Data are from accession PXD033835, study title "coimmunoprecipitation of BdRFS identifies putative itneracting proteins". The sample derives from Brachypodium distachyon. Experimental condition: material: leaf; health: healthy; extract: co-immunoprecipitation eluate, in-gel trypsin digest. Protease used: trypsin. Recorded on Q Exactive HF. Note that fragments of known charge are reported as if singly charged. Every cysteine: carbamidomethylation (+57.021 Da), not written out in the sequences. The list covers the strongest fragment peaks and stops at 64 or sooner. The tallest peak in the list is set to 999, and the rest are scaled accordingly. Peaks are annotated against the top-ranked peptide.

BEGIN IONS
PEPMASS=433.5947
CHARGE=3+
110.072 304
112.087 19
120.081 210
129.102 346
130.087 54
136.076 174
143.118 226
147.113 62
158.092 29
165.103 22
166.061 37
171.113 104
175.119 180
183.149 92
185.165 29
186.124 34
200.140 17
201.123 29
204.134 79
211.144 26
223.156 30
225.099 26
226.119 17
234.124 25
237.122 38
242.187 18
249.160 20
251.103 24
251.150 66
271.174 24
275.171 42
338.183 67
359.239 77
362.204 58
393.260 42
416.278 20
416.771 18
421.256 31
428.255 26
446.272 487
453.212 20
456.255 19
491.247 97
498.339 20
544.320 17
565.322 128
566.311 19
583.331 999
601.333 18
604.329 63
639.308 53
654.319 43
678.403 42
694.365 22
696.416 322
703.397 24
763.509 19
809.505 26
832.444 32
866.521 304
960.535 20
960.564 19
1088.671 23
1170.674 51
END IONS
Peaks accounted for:
mz,ion
147.113,y1 +K
204.134,y2 +G
275.171,y3 +A
362.204,y4 +S
491.247,y5 +E
604.329,y6 +I
703.397,y7 +V
832.444,y8 +E
960.535,y9 +K
1170.674,y11 +PL
129.102,y1-H2O
130.087,y1-NH3
186.124,y2-H2O
237.122,y5-H2O²⁺
Proposed sequence: KPLKEVIESAGK 90%
Molecular formula: C58H103N15O18; Calculated mass: 1297.7606 Da; Precursor error: +1.3 ppm; Intensity explained: 18%; Bonds covered: 10 of 11; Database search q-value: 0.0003; From protein: indole-3-glycerol-phosphate synthase (LOC100842503, I1IWP2); Position in protein: 126-137; Observed mass: 1297.762 Da; Order not shown by the fragments: P2-L3